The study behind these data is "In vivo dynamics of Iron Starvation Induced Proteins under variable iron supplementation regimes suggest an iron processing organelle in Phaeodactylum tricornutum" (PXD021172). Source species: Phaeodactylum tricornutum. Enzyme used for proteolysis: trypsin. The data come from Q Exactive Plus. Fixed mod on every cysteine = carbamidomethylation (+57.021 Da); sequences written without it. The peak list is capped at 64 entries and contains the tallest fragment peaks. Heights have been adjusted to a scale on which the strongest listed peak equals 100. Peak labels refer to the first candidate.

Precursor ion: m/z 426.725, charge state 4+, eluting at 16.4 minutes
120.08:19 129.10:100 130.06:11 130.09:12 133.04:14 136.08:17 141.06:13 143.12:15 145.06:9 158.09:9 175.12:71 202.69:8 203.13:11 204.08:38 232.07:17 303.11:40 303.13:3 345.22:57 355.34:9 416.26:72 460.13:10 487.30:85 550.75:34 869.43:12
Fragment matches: {"175.12": "y1", "345.22": "y3", "416.26": "y4", "487.30": "y5", "232.07": "b2", "303.11": "b3", "158.09": "y1-NH3", "550.75": "b12-H2O²⁺", "133.04": "a1", "204.08": "a2"}
Proposed sequence: CAAVVHHGGAGTVAAGLR (0.90)
PTMs: only the fixed ones; Matched intensity: 64%; Protein match: Glycosyltransferase family 28 N-terminal domain-containing protein (PHATRDRAFT_1174, B7G6Z8); Residues: 335-352; Neutral mass: 1702.871 Da; Order taken from the database: C1-A2, V4-V13, G16-L17